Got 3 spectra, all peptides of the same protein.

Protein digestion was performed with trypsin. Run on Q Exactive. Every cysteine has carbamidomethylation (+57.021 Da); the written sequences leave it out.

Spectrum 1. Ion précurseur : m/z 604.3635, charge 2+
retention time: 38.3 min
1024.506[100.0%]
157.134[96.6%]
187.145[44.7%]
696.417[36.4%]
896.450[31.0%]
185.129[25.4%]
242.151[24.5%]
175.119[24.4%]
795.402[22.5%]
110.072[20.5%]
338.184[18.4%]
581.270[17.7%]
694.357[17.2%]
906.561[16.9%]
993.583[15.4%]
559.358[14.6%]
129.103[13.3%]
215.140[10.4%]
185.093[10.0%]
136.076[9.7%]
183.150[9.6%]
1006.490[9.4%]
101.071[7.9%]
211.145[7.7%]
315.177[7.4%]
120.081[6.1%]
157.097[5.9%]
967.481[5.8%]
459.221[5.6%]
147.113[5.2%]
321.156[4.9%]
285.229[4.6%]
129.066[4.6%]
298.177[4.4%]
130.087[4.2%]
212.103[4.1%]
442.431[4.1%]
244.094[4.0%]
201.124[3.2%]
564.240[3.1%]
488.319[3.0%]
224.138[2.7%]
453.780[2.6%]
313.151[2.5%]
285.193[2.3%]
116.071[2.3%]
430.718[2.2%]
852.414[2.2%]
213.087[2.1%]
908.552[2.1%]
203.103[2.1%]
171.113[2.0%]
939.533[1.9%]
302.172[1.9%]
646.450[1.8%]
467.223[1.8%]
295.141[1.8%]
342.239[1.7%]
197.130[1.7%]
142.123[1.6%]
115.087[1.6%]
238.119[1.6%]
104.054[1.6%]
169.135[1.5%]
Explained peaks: 175.119 [y1 +R] | 488.319 [y4 +TVL] | 559.358 [y5 +A] | 696.417 [y6 +H] | 906.561 [y8 +PL] | 453.780 [y8++] | 993.583 [y9 +S] | 215.140 [b2 +TI] | 302.172 [b3 +S] | 197.130 [b2-H2O] | 187.145 [a2] | 298.177 [int. ISP] | 110.072 [imm H]
ID: TISPLHATVLR, firm
Apparently also in the isolation window: AIGATTLNEYR, 2+, precursor 604.82. Ions: 185.129 [b2] | 242.151 [b3] | 338.184 [y2] | 467.223 [y3] | 581.270 [y4] | 694.357 [y5] | 795.402 [y6] | 896.450 [y7] | 967.481 [y8] | 1024.506 [y9]

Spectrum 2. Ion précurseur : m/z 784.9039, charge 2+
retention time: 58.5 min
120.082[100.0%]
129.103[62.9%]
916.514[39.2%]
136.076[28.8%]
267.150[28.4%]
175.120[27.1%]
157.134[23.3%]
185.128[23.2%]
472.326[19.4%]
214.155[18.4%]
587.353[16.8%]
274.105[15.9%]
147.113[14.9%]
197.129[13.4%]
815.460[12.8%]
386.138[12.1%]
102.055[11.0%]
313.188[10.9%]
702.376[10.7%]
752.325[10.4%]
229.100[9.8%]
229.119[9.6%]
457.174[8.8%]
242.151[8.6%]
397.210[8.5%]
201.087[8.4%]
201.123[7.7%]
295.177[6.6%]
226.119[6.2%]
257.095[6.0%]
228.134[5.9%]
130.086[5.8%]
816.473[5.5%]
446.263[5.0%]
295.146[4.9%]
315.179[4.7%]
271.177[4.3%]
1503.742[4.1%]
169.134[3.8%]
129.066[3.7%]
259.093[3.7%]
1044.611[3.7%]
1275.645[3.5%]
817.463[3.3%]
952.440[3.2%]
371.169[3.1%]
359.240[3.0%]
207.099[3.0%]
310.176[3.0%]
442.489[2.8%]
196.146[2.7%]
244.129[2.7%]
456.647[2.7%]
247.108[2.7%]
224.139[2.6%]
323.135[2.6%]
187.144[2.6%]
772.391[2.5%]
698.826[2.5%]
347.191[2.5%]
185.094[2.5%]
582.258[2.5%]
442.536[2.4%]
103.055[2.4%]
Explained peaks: 175.120 [y1 +R] | 359.240 [y3 +AL] | 472.326 [y4 +L] | 587.353 [y5 +D] | 702.376 [y6 +D] | 815.460 [y7 +I] | 916.514 [y8 +T] | 1044.611 [y9 +K] | 295.146 [b2 +FF] | 271.177 [y2-NH3] | 267.150 [a2] | 120.082 [imm F]
ID: FFDDKTIDDLALR, firm

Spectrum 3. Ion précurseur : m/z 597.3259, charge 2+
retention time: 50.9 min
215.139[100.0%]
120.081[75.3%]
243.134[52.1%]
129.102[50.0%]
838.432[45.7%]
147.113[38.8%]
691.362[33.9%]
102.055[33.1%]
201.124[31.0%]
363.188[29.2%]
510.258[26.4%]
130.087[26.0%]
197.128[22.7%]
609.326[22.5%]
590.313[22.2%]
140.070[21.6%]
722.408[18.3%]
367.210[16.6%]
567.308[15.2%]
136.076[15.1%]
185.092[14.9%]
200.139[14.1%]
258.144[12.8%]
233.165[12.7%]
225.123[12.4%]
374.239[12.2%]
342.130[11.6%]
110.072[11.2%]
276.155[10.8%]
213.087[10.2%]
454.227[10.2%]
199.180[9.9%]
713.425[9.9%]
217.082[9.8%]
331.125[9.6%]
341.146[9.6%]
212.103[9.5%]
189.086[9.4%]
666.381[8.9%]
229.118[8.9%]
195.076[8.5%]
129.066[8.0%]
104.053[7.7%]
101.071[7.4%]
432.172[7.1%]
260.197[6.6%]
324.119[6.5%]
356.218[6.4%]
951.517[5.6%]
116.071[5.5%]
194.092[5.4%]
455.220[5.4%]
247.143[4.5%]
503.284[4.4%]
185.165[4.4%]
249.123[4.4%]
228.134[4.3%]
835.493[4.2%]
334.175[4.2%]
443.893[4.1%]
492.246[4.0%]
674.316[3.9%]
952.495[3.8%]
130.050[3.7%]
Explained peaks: 147.113 [y1 +K] | 260.197 [y2 +L] | 374.239 [y3 +N] | 590.313 [y5 +SE] | 838.432 [y7 +FT] | 951.517 [y8 +I] | 243.134 [b2 +EL] | 356.218 [b3 +I] | 503.284 [b4 +F] | 691.362 [b6 +TS] | 129.102 [y1-H2O] | 130.087 [y1-NH3] | 225.123 [b2-H2O] | 102.055 [a1] | 215.139 [a2] | 189.086 [int. TS] | 200.139 [int. NL-CO] | 217.082 [int. SE] | 228.134 [int. NL] | 249.123 [int. FT] | 331.125 [int. SEN] | 432.172 [int. TSEN] | 120.081 [imm F]
ID: ELIFTSENLK, firm

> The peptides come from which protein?
TrkA N-terminal domain protein (FUT82_11410, A0A0B7GW98, Treponema phagedenis).

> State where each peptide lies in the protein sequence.
TISPLHATVLR (102-112), FFDDKTIDDLALR (159-171), ELIFTSENLK (226-235).

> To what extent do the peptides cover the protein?
14% of the sequence (34 out of 235 residues).